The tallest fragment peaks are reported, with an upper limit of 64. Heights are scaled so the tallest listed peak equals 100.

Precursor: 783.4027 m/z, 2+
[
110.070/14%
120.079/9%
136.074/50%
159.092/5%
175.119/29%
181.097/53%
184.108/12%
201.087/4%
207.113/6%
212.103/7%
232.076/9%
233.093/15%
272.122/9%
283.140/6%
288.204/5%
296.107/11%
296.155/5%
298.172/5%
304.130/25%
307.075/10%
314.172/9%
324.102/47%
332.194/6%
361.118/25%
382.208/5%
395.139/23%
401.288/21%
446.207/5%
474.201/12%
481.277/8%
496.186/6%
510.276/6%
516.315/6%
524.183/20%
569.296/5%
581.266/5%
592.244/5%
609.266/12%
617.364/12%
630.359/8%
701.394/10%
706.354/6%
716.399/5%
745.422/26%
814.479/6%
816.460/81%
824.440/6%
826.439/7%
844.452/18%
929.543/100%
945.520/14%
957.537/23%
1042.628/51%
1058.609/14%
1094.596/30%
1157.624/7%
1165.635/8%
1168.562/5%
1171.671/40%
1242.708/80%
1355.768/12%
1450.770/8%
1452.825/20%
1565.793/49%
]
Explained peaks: 929.543 -> y8, 816.460 -> y7, 1242.708 -> y11, 1042.628 -> y9, 136.074 -> immonium Y, 1565.793 -> precursor, 324.102 -> b2, 1171.671 -> y10, 175.119 -> y1, 745.422 -> y6, 361.118 -> internal C[Carbamidomethyl]AE, 395.139 -> b3, 401.288 -> y3, 524.183 -> b4, 617.364 -> y5, 474.201 -> internal C[Carbamidomethyl]AEI, 296.107 -> a2, 314.172 -> internal AEI, 232.076 -> internal C[Carbamidomethyl]A, 516.315 -> y4, 496.186 -> a4, 288.204 -> y2, 201.087 -> internal AE
Call: YC[Carbamidomethyl]AEILAQTDLLR (0.90)
Modifications: carbamidomethylation on C2; Precursor mass error: -0.7 ppm; Share of listed intensity explained: 62%; Bond coverage: 11 of 12; Precursor neutral mass: 1564.791 Da

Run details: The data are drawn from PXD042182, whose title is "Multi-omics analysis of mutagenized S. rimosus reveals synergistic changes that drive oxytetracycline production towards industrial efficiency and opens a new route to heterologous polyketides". The specimen is from Streptomyces rimosus subsp. rimosus. Conditions of this sample: material: cells. Peptides were produced with trypsin as the protease. These spectra were measured on Q Exactive HF. These are deconvoluted peaks, so an ion of higher charge, the precursor included, can appear at its 1+ m/z.